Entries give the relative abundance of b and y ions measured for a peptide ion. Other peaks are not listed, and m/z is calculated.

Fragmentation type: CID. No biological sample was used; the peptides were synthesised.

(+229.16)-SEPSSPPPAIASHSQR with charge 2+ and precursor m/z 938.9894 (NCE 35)
  (1702.860,5.7) <b15>
  (1560.776,5.7) <y15>
  (1487.769,1.4) <b13>
  (1431.734,92.9) <y14>
  (1350.710,2.9) <b12>
  (1334.681,4.3) <y13>
  (1263.678,8.6) <b11>
  (1247.649,12.9) <y12>
  (1192.641,8.6) <b10>
  (1160.617,100.0) <y11>
  (1079.557,4.3) <b9>
  (1063.564,17.1) <y10>
  (966.512,7.1) <y9>
  (911.467,4.3) <b7>
  (869.459,1.4) <y8>
  (851.934,7.1) <b15²⁺>
  (814.414,2.9) <b6>
  (798.422,5.7) <y7>
  (787.904,2.9) <b14²⁺>
  (780.892,1.4) <y15²⁺>
  (717.362,48.6) <b5>
  (716.371,8.6) <y14²⁺>
  (685.338,11.4) <y6>
  (630.330,12.9) <b4>
  (614.300,8.6) <y5>
  (580.812,4.3) <y11²⁺>
  (543.298,2.9) <b3>
  (532.286,1.4) <y10²⁺>
  (527.268,4.3) <y4>
  (483.759,1.4) <y9²⁺>
  (446.245,50.0) <b2>
  (317.202,7.1) <b1>

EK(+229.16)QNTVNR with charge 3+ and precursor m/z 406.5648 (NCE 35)
  (731.379,2.0) <y6>
  (615.366,6.0) <b3>
  (603.321,36.0) <y5>
  (544.822,4.0) <y7²⁺>
  (522.288,11.0) <b7²⁺>
  (489.278,54.0) <y4>
  (487.308,50.0) <b2>
  (465.266,5.0) <b6²⁺>
  (415.732,20.0) <b5²⁺>
  (388.230,100.0) <y3>
  (366.193,43.0) <y6²⁺>
  (365.208,34.0) <b4²⁺>
  (308.187,32.0) <b3²⁺>
  (302.164,13.0) <y5²⁺>
  (289.162,32.0) <y2>
  (245.143,6.0) <y4²⁺>
  (244.158,5.0) <b2²⁺>
  (194.619,1.0) <y3²⁺>
  (175.119,8.0) <y1>

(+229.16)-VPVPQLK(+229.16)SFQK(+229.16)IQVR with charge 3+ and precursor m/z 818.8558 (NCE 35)
  (1234.747,2.0) <y8>
  (1140.724,4.0) <b14²⁺>
  (1091.190,1.0) <b13²⁺>
  (1063.664,100.0) <y14²⁺>
  (1027.161,1.0) <b12²⁺>
  (1015.138,1.0) <y13²⁺>
  (965.604,30.0) <y12²⁺>
  (863.555,1.0) <b6>
  (853.048,2.0) <y10²⁺>
  (796.506,2.0) <y9²⁺>
  (791.990,3.0) <b10²⁺>
  (727.960,2.0) <b9²⁺>
  (610.910,1.0) <b7²⁺>
  (525.360,2.0) <b3>
  (402.246,1.0) <y3>
  (329.239,8.0) <b1>

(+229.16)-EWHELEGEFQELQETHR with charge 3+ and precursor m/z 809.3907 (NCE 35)
  (1756.838,1.0) <b12>
  (1643.754,1.0) <b11>
  (1615.771,3.0) <y13>
  (1514.711,3.0) <b10>
  (1502.687,7.1) <y12>
  (1386.653,11.1) <b9>
  (1373.644,18.2) <y11>
  (1316.623,5.1) <y10>
  (1239.584,25.2) <b8>
  (1187.580,35.4) <y9>
  (1126.526,29.3) <b16²⁺>
  (1110.542,9.1) <b7>
  (1057.997,7.1) <b15²⁺>
  (1053.520,27.3) <b6>
  (1040.512,51.5) <y8>
  (1034.480,11.1) <y16²⁺>
  (1007.473,42.4) <b14²⁺>
  (942.952,42.4) <b13²⁺>
  (941.440,5.1) <y15²⁺>
  (924.478,26.3) <b5>
  (912.453,68.7) <y7>
  (878.923,26.3) <b12²⁺>
  (872.910,5.1) <y14²⁺>
  (822.381,32.3) <b11²⁺>
  (811.394,10.1) <b4>
  (783.411,80.8) <y6>
  (757.859,31.3) <b10²⁺>
  (751.847,9.1) <y12²⁺>
  (693.830,38.4) <b9²⁺>
  (682.351,46.5) <b3>
  (670.327,89.9) <y5>
  (658.815,3.0) <y10²⁺>
  (620.296,100.0) <b8²⁺>
  (594.294,16.2) <y9²⁺>
  (545.292,17.2) <b2>
  (542.268,47.5) <y4>
  (520.760,5.1) <y8²⁺>
  (462.742,33.3) <b5²⁺>
  (456.730,2.0) <y7²⁺>
  (413.226,28.3) <y3>
  (359.213,17.2) <b1>
  (341.679,16.2) <b3²⁺>
  (312.178,11.1) <y2>

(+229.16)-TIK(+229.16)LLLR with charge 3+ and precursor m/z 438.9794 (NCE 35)
  (570.910,96.0) <b6²⁺>
  (514.371,100.0) <y4>
  (492.860,7.0) <y6²⁺>
  (457.826,40.0) <b4²⁺>
  (444.302,5.0) <b2>
  (401.287,18.0) <y3>
  (331.218,2.0) <b1>
  (288.203,1.0) <y2>
  (175.119,19.0) <y1>

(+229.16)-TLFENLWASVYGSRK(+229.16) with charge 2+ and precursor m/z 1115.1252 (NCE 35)
  (1899.033,10.4) <y14>
  (1853.975,20.8) <b14>
  (1785.948,22.9) <y13>
  (1697.874,4.2) <b13>
  (1638.880,20.8) <y12>
  (1610.842,4.2) <b12>
  (1553.820,10.4) <b11>
  (1509.838,43.8) <y11>
  (1395.795,27.1) <y10>
  (1390.757,6.2) <b10>
  (1291.688,18.8) <b9>
  (1282.711,95.8) <y9>
  (1204.656,47.9) <b8>
  (1133.619,39.6) <b7>
  (1096.631,83.3) <y8>
  (1025.594,79.2) <y7>
  (950.020,33.3) <y14²⁺>
  (947.540,100.0) <b6>
  (938.562,29.2) <y6>
  (927.491,47.9) <b14²⁺>
  (893.478,25.0) <y13²⁺>
  (839.494,56.2) <y5>
  (834.456,100.0) <b5>
  (819.944,14.6) <y12²⁺>
  (755.422,22.9) <y11²⁺>
  (720.413,64.6) <b4>
  (698.401,6.2) <y10²⁺>
  (676.430,31.2) <y4>
  (641.859,6.2) <y9²⁺>
  (619.409,6.2) <y3>
  (591.370,27.1) <b3>
  (532.377,10.4) <y2>
  (444.302,20.8) <b2>
  (376.276,56.2) <y1>
  (331.218,10.4) <b1>

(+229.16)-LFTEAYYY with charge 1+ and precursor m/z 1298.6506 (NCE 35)
  (1117.577,90.0) <b7>
  (956.404,3.0) <y7>
  (954.513,100.0) <b6>
  (791.450,45.0) <b5>
  (720.413,28.0) <b4>
  (591.370,5.0) <b3>
  (490.323,6.0) <b2>

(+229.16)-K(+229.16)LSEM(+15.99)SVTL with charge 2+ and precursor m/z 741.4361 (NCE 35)
  (1249.723,3.0) <b7>
  (1150.654,1.0) <b6>
  (1063.622,2.0) <b5>
  (916.587,4.0) <b4>
  (787.544,2.0) <b3>
  (700.512,14.0) <b2>
  (675.889,49.0) <b8²⁺>
  (625.365,100.0) <b7²⁺>
  (587.428,4.0) <b1>
  (575.831,34.0) <b6²⁺>
  (532.315,7.0) <b5²⁺>
  (458.797,8.0) <b4²⁺>
  (233.150,1.0) <y2>

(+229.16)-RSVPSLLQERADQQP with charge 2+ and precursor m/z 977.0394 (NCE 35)
  (1567.807,2.0) <y14>
  (1480.775,1.0) <y13>
  (1381.707,4.0) <y12>
  (1239.726,4.0) <b9>
  (1197.622,1.0) <y10>
  (1110.683,1.0) <b8>
  (919.508,17.0) <b14²⁺>
  (869.541,2.0) <b6>
  (855.478,7.0) <b13²⁺>
  (843.396,1.0) <y7>
  (791.449,100.0) <b12²⁺>
  (756.457,2.0) <b5>
  (733.936,2.0) <b11²⁺>
  (714.353,4.0) <y6>
  (698.417,2.0) <b10²⁺>
  (572.372,1.0) <b3>
  (555.845,1.0) <b8²⁺>